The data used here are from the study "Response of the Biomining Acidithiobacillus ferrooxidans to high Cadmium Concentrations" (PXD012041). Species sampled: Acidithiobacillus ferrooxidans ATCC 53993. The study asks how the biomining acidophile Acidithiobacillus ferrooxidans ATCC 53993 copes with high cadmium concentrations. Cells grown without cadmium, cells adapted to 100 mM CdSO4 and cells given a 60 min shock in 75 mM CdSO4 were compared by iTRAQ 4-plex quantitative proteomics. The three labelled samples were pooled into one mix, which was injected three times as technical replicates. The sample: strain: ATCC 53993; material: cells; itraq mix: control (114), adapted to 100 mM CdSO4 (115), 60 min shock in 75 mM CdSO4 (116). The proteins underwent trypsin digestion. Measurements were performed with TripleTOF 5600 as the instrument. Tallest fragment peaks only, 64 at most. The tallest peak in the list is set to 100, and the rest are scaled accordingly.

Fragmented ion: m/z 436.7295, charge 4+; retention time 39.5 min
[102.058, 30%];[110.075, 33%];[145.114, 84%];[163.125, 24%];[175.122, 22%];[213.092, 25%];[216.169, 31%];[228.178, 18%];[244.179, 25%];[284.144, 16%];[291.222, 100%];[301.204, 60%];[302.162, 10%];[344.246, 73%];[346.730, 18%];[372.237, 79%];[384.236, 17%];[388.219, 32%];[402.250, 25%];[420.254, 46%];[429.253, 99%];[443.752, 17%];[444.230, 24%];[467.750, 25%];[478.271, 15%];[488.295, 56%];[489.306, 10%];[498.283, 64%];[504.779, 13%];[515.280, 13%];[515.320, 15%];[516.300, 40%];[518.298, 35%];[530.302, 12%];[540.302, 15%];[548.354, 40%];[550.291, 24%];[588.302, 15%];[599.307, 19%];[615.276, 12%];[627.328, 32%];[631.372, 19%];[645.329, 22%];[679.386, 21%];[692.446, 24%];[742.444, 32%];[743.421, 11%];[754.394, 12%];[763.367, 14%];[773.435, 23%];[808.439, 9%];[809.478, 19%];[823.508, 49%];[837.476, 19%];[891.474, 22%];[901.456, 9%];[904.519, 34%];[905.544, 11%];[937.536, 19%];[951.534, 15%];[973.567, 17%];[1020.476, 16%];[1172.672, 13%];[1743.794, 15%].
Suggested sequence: [+144.1021]-VGAGSEM[+15.9949]EMK[+144.1021]EK[+144.1021], 70%; [+144.1021]-VGAGSEMEM[+15.9949]K[+144.1021]EK[+144.1021], 25%
Organism: Acidithiobacillus ferrooxidans
Annotated peaks, taking the likeliest candidate: y2+ (420.254), y3+ (692.446), y3++ (346.730), y4+ (823.508), y6++ (550.291), b1+ (244.179), b2+ (301.204), b3+ (372.237), b4+ (429.253), b5+ (516.300), b6+ (645.329), y2-H2O+ (402.250), b5-H2O+ (498.283), b6-H2O+ (627.328), a3+ (344.246), a5+ (488.295)